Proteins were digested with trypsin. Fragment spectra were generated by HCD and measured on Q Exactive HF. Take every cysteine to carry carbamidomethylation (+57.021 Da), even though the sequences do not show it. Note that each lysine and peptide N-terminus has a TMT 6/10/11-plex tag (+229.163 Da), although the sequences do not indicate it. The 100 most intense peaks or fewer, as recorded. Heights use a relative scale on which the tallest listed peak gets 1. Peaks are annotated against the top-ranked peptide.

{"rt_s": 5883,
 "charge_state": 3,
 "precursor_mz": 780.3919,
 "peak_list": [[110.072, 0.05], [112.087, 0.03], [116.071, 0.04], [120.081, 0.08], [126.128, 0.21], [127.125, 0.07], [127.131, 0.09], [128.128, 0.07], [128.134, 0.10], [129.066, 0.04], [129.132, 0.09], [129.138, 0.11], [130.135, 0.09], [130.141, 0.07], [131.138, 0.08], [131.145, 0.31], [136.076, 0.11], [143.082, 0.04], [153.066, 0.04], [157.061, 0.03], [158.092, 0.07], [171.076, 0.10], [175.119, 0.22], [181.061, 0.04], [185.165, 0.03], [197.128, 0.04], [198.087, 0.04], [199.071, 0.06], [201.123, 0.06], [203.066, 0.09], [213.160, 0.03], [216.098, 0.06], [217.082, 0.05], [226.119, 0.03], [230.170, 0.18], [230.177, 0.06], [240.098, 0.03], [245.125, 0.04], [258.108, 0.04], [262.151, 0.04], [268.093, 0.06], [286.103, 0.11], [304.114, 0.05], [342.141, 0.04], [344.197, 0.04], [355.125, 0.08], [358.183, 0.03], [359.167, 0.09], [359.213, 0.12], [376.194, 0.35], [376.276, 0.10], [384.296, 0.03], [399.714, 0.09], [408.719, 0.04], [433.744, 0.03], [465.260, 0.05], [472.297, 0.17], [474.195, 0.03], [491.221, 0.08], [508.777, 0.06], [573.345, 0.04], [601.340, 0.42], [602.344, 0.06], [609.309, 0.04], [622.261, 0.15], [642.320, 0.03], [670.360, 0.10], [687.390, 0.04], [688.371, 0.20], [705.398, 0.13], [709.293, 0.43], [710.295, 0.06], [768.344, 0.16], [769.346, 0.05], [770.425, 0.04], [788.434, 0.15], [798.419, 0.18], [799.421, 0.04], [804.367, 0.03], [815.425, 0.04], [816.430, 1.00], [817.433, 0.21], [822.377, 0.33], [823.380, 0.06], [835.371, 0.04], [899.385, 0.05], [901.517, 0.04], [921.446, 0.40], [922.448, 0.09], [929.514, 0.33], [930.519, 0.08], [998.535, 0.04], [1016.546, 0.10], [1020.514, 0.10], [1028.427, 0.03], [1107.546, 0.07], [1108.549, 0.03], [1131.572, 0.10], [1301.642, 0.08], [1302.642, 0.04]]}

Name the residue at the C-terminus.
Arginine, symbol R.

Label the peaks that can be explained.
175.119 y1
262.151 y2
376.194 y3
491.221 y4
622.261 y5
709.293 y6
822.377 y7
921.446 y8
1020.514 y9
1107.546 y10
359.213 b1
472.297 b2
601.340 b3
688.371 b4
816.430 b5
929.514 b6
1016.546 b7
1131.572 b8
158.092 y1-NH3
245.125 y2-NH3
358.183 y3-H2O
359.167 y3-NH3
474.195 y4-NH3
804.367 y7-H2O
670.360 b4-H2O
798.419 b5-H2O
998.535 b7-H2O
1301.642 b10-H2O
573.345 a3
788.434 a5
901.517 a6
185.165 internal-VL-CO
198.087 internal-SQ-H2O
199.071 internal-Q[Deamidated]S-H2O
201.123 internal-IS
203.066 internal-SD
213.160 internal-VL
216.098 internal-SQ
217.082 internal-Q[Deamidated]S
286.103 internal-SDT-H2O
304.114 internal-SDT
112.087 imm R-NH3
230.170 tag ion
126.128 reporter ion
127.125 reporter ion
127.131 reporter ion
128.128 reporter ion
128.134 reporter ion
129.132 reporter ion
129.138 reporter ion
130.135 reporter ion
130.141 reporter ion
131.138 reporter ion
131.145 reporter ion
602.344 b3 isotope
710.295 y6 isotope
799.421 b5-H2O isotope
817.433 b5 isotope
823.380 y7 isotope
922.448 y8 isotope
930.519 b6 isotope
1108.549 y10 isotope
1302.642 b10-H2O isotope

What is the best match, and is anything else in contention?
ELQ[Deamidated]SQISDTSVVLSMDNSR [99%]

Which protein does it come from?
Keratin, type II cytoskeletal 7 (KRT7, P08729), residues 235 to 253; it is shared, with other genes numbering 1.